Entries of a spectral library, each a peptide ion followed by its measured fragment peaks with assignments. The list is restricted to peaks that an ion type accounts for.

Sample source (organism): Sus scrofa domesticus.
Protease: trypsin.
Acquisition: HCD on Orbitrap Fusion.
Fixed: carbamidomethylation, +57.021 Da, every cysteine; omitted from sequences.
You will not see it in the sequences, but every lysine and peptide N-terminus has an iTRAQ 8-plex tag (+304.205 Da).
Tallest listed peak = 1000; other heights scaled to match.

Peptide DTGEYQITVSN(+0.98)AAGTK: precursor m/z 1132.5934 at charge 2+
Mz: 136.076; height: 115; id: imm Y
Mz: 305.209; height: 315; id: intact tag
Mz: 420.236; height: 1000; id: b1
Mz: 451.312; height: 716; id: y1
Mz: 521.281; height: 220; id: b2
Mz: 552.359; height: 153; id: y2
Mz: 609.383; height: 340; id: y3
Mz: 679.353; height: 109; id: a4
Mz: 680.417; height: 163; id: y4
Mz: 707.350; height: 573; id: b4
Mz: 751.459; height: 259; id: y5
Mz: 842.417; height: 109; id: a5
Mz: 870.411; height: 315; id: b5
Mz: 953.515; height: 212; id: y7
Mz: 970.471; height: 148; id: a6
Mz: 998.471; height: 768; id: b6
Mz: 1052.583; height: 95; id: y8
Mz: 1111.562; height: 304; id: b7
Mz: 1123.601; height: 87; id: precursor-H2O++
Mz: 1153.620; height: 164; id: y9
Mz: 1194.588; height: 114; id: b8-H2O
Mz: 1293.660; height: 175; id: b9-H2O
Mz: 1513.714; height: 180; id: b11
Match confidence: confident, 98%